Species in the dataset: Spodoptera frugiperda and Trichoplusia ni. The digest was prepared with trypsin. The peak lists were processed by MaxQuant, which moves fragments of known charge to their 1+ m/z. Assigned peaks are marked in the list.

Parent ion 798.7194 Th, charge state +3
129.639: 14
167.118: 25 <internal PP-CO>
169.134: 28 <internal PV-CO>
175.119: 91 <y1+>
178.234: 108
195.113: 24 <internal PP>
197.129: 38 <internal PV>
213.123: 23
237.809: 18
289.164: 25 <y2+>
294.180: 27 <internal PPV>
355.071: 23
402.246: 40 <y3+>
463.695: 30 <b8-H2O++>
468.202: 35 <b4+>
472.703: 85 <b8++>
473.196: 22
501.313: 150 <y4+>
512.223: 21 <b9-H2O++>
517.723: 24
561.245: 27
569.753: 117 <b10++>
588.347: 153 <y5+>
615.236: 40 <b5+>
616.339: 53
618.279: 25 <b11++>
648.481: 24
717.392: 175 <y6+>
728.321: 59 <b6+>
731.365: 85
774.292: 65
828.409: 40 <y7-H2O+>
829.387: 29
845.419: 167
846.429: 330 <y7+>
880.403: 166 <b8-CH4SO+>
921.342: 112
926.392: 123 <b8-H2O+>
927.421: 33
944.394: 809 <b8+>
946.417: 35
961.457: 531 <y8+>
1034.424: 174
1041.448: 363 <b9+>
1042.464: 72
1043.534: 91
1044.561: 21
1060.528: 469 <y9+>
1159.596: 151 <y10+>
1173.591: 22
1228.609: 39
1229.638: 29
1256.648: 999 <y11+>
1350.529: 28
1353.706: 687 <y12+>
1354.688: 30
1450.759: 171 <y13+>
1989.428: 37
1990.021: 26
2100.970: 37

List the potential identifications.
VAHC[Carbamidomethyl]M[Oxidation]LTDPPPVVDEESVLNR (almost certain)

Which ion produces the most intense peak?
m/z 1256.648 is assigned as y11+, that is, the last 11 residues (PVVDEESVLNR), charge 1+.

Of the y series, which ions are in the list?
y1, y2, y3, y4, y5, y6, y7, y8, y9, y10, y11, y12 and y13.